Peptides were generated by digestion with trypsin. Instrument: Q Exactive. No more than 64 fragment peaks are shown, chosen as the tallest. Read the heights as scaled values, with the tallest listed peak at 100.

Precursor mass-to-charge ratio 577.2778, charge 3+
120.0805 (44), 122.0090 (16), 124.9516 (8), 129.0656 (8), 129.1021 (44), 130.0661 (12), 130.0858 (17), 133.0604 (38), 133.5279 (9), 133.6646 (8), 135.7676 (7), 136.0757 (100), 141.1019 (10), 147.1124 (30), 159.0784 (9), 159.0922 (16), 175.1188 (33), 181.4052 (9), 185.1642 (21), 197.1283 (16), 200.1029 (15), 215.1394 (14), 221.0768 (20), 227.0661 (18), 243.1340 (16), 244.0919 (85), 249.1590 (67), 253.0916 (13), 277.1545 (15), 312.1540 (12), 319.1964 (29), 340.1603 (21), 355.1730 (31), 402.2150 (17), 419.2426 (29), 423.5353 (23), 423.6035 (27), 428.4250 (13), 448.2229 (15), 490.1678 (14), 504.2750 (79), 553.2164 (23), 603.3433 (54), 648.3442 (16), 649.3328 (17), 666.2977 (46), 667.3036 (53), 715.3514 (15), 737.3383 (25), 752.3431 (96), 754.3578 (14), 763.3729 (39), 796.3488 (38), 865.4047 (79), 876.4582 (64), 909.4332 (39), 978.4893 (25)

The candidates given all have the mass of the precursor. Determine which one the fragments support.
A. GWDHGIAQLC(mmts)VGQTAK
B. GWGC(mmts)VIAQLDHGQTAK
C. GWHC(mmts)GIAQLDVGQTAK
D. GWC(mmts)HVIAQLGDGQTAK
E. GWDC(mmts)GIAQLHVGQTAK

Option A.

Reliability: 99%
Fragment matches:
| m/z | ion |
|---|---|
| 752.3431 | y7 |
| 504.2750 | y5 |
| 865.4047 | b8 |
| 603.3433 | y6 |
| 666.2977 | b6 |
| 129.1021 | y1-H2O |
| 147.1124 | y1 |
| 319.1964 | y3 |
| 737.3383 | b7 |
| 978.4893 | b9 |
| 553.2164 | b5 |
| 130.0858 | y1-NH3 |
| 159.0922 | Imm-W |